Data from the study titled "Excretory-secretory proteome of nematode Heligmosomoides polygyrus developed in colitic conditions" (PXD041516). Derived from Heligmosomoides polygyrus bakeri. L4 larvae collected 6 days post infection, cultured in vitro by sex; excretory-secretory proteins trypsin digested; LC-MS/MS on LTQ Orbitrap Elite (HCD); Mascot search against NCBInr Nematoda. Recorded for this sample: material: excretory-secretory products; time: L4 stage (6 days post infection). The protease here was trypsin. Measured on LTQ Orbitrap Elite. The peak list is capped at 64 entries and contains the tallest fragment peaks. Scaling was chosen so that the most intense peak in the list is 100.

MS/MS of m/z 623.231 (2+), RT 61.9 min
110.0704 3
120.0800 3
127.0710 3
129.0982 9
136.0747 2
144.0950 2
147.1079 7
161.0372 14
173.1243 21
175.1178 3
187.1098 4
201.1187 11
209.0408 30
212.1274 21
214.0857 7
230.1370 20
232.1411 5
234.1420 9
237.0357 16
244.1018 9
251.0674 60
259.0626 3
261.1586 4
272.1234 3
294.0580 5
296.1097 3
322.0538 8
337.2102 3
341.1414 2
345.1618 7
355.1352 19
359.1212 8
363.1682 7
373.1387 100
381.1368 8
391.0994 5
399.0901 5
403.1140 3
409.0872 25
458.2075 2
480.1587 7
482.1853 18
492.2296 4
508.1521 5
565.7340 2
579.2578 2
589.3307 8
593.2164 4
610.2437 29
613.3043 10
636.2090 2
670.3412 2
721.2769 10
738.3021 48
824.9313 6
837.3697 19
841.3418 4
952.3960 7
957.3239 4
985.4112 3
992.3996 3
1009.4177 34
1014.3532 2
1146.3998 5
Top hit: SC[Methylthio]GDVQQTC[Methylthio]GR (firm, 99%)
Mods: methylthio (MMTS) blocking on C2 and methylthio (MMTS) blocking on C9
Monoisotopic mass: 1244.4406 Da
Bonds covered: 9 of 10
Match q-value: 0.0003
Source protein: EGF-like domain-containing protein (HPBE_LOCUS13416, A0A183FXV5)
Protein positions: 235-245
Measured neutral mass: 1244.447 Da
Order not shown by the fragments: S1-C2
Peak labels:
y1 175.1178
a2 209.0408
y2 232.1411
b2 237.0357
GDV internal 272.1234
b3 294.0580
C[Methylthio]GD internal 322.0538
y3 381.1368
b4 409.0872
a5 480.1587
y4 482.1853
b5 508.1521
y5-NH3 593.2164
y5 610.2437
b6 636.2090
y6-NH3 721.2769
y6 738.3021
y7 837.3697
y8 952.3960
y9-NH3 992.3996
y9 1009.4177